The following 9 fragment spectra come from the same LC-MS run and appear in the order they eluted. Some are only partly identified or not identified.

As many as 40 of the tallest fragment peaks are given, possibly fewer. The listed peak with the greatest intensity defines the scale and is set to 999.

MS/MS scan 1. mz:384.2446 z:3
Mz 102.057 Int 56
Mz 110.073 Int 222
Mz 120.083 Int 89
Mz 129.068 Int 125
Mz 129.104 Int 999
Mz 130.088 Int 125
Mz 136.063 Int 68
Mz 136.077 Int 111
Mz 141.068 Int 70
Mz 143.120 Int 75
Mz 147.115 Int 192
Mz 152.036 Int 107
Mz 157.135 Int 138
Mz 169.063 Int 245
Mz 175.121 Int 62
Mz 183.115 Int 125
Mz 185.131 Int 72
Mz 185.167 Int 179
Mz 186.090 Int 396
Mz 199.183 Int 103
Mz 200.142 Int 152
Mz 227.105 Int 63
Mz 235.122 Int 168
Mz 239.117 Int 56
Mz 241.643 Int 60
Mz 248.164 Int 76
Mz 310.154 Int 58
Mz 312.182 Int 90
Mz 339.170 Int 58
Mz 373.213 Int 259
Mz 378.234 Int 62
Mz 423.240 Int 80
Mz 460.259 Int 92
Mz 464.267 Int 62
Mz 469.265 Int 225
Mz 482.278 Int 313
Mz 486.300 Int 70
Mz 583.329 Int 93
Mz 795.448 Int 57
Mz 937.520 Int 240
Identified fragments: {"102.06": "imm E", "110.07": "imm H", "129.10": "y1-H2O", "130.09": "y1-NH3", "147.12": "y1", "310.15": "internal ATH", "312.18": "y5²⁺", "373.21": "y3", "378.23": "precursor-NH3³⁺", "423.24": "internal IATH", "486.30": "y4", "795.45": "y7"}
Hits:
- KLIATHIPEK at M+1	99%
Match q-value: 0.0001

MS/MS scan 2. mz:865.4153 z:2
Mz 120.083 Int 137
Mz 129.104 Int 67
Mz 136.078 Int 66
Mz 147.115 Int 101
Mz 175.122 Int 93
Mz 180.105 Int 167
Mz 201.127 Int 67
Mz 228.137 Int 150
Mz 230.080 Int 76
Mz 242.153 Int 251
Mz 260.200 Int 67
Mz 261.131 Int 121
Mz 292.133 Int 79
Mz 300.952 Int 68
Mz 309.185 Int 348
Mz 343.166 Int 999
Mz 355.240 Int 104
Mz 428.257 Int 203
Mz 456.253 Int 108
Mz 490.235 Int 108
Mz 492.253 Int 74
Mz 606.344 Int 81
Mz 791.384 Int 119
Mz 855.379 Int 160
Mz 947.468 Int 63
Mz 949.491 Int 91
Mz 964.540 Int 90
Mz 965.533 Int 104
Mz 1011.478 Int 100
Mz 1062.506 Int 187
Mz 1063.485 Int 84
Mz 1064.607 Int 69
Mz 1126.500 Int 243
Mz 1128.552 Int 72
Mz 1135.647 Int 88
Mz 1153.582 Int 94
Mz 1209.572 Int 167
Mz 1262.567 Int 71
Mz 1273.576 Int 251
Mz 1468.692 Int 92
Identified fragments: {"120.08": "imm F", "129.10": "y1-H2O", "147.12": "y1", "260.20": "y2", "261.13": "b2", "949.49": "y8", "1153.58": "y10", "1468.69": "y13"}
Hits:
- IM[Oxidation]GEEGFGNQFQDLK at M+1	85%
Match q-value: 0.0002 | From protein: Inositol monophosphatase (CKN69_11220, A0A7Z8CXJ4) | Residues: 65-79

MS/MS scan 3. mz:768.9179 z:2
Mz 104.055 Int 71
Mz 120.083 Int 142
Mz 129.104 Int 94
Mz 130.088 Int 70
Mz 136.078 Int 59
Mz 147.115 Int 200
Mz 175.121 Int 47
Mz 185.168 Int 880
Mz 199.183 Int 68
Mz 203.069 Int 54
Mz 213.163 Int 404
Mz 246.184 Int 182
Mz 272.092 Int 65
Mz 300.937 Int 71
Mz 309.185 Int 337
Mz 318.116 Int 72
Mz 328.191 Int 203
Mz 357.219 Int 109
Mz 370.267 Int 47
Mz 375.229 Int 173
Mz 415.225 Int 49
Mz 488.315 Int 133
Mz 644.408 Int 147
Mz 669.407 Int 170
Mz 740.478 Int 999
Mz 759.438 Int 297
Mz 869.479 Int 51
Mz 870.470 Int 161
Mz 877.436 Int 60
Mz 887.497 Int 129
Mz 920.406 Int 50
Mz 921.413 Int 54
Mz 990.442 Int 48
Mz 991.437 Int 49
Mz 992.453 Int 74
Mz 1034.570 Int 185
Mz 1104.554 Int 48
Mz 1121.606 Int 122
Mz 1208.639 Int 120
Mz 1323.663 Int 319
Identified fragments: {"120.08": "imm F", "129.10": "y1-H2O", "130.09": "y1-NH3", "147.12": "y1", "185.17": "a2", "203.07": "internal DS", "213.16": "b2", "246.18": "y2", "328.19": "b3", "357.22": "y3-H2O", "375.23": "y3", "415.23": "b4", "488.32": "y4", "644.41": "y6", "759.44": "y7", "869.48": "y8-H2O", "870.47": "y8-NH3", "887.50": "y8", "1034.57": "y9", "1121.61": "y10", "1208.64": "y11", "1323.66": "y12"}
Hits:
- LVDSSFQN[Deamidated]GVIEVK at M+1	90%

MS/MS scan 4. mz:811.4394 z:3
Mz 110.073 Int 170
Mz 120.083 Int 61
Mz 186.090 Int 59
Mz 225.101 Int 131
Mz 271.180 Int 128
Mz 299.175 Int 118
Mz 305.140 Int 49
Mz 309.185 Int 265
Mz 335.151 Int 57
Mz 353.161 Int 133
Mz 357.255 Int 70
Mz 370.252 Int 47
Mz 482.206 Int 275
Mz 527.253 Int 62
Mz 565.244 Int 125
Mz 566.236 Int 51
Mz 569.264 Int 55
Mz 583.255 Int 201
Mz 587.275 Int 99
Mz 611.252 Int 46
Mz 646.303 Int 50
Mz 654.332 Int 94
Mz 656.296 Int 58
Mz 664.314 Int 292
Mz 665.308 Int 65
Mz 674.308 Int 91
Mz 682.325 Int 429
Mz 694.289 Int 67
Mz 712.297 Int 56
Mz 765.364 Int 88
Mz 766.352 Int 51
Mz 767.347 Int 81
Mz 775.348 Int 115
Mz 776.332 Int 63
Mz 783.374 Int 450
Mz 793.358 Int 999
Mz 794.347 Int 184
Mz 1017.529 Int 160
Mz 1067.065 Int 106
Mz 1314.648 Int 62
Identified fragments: {"110.07": "imm H", "186.09": "b3", "271.18": "a4", "299.18": "b4", "357.26": "y3", "1017.53": "y20²⁺", "1067.07": "y21²⁺"}
Hits:
- GAGLVADNQHPGGNITGVSDLTPIK at M+1	60%

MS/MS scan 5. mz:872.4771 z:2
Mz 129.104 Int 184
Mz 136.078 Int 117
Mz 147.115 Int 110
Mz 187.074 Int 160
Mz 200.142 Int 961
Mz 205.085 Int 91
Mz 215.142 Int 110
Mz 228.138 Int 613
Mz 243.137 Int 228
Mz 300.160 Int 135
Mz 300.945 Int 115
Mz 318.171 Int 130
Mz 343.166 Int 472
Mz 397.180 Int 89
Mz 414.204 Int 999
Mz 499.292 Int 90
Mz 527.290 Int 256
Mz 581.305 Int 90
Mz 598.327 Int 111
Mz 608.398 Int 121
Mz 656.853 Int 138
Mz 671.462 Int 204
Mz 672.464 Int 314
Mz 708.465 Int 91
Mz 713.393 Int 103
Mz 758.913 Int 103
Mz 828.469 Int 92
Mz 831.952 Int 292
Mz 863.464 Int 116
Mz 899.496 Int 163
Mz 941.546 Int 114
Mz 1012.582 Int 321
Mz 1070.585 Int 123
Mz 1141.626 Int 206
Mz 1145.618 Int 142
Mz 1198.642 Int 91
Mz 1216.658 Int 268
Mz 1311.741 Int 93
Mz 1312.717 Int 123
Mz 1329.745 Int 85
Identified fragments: {"187.07": "y2-H2O", "200.14": "a2", "205.09": "y2", "215.14": "internal EI-CO", "228.14": "b2", "243.14": "internal EI", "300.16": "y3-H2O", "318.17": "y3", "343.17": "b3", "397.18": "b4-NH3", "414.20": "b4", "499.29": "a5", "527.29": "b5", "581.31": "b6-NH3", "598.33": "b6", "656.85": "b12²⁺", "713.39": "b13²⁺", "863.46": "precursor-NH3²⁺", "1145.62": "y10", "1198.64": "y11-H2O", "1216.66": "y11", "1311.74": "y12-H2O", "1312.72": "y12-NH3", "1329.75": "y12"}
Hits:
- NIDAIAAEKEKEILEG at M+1	99%
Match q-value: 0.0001 | From protein: Ribosome-recycling factor (frr, A0A2R8A0F8) | Residues: 170-185

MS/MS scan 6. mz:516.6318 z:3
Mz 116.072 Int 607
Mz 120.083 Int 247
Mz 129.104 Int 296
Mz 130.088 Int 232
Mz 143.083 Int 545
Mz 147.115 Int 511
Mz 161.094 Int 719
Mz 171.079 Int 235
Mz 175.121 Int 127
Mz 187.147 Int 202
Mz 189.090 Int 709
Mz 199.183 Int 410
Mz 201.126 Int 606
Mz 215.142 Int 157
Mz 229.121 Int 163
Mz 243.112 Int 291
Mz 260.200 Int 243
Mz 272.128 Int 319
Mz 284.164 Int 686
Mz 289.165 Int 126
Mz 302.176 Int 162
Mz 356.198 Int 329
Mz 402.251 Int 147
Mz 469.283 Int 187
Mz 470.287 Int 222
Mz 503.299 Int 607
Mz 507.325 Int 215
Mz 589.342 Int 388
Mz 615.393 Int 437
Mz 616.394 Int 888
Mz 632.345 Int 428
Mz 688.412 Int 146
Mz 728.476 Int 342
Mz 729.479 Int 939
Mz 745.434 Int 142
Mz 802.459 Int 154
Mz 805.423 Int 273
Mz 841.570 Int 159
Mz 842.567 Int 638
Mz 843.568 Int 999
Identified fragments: {"120.08": "imm F", "175.12": "y1", "289.17": "y2", "402.25": "y3", "503.30": "y4", "589.34": "b5", "632.35": "y5", "688.41": "b6", "745.43": "y6", "802.46": "b7"}
Hits:
- KEFAIVNLETLNR at M+1	99%
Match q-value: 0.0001 | From protein: Large ribosomal subunit protein uL15 (rplO, A0A2R7ZUT6) | Residues: 72-84

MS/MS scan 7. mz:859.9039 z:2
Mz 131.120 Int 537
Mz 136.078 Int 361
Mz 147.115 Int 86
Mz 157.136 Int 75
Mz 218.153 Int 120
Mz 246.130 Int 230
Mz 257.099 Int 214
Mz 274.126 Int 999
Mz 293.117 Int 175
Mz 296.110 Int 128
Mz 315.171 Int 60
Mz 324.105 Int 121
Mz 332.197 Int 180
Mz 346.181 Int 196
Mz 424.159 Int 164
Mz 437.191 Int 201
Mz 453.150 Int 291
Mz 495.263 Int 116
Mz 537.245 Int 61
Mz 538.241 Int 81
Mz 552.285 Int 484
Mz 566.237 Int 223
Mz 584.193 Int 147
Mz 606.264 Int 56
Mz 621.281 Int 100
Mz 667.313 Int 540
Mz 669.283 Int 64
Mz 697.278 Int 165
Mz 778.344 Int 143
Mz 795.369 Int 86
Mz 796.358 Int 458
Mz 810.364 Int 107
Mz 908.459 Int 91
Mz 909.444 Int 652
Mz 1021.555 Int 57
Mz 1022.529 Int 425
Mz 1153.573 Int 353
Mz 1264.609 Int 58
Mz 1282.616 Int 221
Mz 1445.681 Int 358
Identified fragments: {"136.08": "imm Y", "147.12": "y1", "218.15": "y2", "246.13": "a2", "274.13": "b2", "293.12": "internal YE", "296.11": "internal C[Carbamidomethyl]Y-CO", "315.17": "y3-NH3", "324.11": "internal C[Carbamidomethyl]Y", "332.20": "y3", "424.16": "internal YEM", "437.19": "b3", "453.15": "internal C[Carbamidomethyl]YE", "495.26": "y4", "537.25": "internal YEML", "538.24": "a4", "552.29": "y5", "566.24": "b4", "584.19": "internal C[Carbamidomethyl]YEM", "667.31": "y6", "669.28": "a5", "697.28": "b5", "778.34": "y7-H2O", "796.36": "y7", "810.36": "b6", "909.44": "y8", "1022.53": "y9", "1153.57": "y10", "1264.61": "y11-H2O", "1282.62": "y11", "1445.68": "y12"}
Hits:
- LC[Carbamidomethyl]YEMLLEN[Deamidated]GYNAK	99%
Error: +14.0 ppm | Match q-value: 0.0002

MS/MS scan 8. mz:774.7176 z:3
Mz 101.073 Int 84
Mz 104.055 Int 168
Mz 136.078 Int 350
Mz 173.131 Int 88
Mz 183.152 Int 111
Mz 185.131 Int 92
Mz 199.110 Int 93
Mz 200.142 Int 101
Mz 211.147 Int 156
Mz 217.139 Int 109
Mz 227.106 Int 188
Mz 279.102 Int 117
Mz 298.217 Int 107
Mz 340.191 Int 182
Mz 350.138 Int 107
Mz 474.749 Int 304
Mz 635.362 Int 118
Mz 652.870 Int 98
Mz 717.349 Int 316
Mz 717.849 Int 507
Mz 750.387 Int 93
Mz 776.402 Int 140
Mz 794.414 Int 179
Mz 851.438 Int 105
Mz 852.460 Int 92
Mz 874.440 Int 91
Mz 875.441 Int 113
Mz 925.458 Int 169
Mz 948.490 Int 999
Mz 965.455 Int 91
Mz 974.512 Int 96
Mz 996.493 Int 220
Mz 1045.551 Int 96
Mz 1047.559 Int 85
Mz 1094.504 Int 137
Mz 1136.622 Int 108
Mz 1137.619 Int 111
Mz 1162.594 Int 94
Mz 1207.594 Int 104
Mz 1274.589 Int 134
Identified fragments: {"104.06": "imm M", "136.08": "imm Y", "185.13": "internal IA", "199.11": "internal PT", "279.10": "internal YD", "350.14": "internal AYD", "474.75": "y8²⁺", "635.36": "y5", "750.39": "y6", "776.40": "b7-H2O", "794.41": "b7", "851.44": "y7", "925.46": "b8", "948.49": "y8", "996.49": "b9", "1047.56": "y9", "1162.59": "y10", "1274.59": "b11"}
Hits:
- EHIELTAMAYDVPTDIAFER at M+1	90%
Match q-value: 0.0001 | From protein: ABC transporter ATP-binding protein (CKN69_08440, A0A7Z8G547) | Residues: 94-113

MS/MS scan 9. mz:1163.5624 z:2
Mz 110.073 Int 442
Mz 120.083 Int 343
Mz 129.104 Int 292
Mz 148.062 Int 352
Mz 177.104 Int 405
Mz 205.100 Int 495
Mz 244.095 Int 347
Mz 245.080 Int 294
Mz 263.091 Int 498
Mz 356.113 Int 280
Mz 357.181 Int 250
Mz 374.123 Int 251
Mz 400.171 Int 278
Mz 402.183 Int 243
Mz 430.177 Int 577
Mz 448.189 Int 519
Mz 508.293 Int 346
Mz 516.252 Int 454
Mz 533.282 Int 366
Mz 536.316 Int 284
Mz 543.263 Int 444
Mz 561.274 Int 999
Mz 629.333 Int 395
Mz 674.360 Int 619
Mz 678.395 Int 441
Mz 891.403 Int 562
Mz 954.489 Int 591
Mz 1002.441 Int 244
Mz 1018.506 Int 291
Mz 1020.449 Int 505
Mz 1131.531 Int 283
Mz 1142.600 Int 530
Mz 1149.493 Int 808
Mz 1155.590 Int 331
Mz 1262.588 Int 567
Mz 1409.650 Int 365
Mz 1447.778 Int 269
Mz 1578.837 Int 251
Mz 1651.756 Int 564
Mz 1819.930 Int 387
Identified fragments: {"120.08": "imm F", "148.06": "y1", "177.10": "a2", "205.10": "b2", "244.10": "internal AGD", "245.08": "y2-H2O", "263.09": "y2", "357.18": "internal AGDL", "374.12": "y3-H2O", "430.18": "b5-H2O", "448.19": "b5", "533.28": "a6", "543.26": "b6-H2O", "561.27": "b6", "674.36": "b7", "891.40": "y7", "1002.44": "y8-H2O", "1020.45": "y8", "1149.49": "y9", "1262.59": "y10", "1409.65": "y11", "1651.76": "y13"}
Hits:
- GFAGDLINQFIEEKELEEDE at M+1	99%
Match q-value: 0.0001 | From protein: Regulatory protein RecX (recX, A0A7Z8D0J6) | Residues: 260-279

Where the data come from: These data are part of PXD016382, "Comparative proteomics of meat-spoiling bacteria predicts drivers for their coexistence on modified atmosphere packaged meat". Recorded for this sample: material: bacterial cells; medium: meat simulation medium; time: exponential growth phase. For digestion, trypsin was used. MS/MS on Q Exactive HF-X, fragmentation by HCD.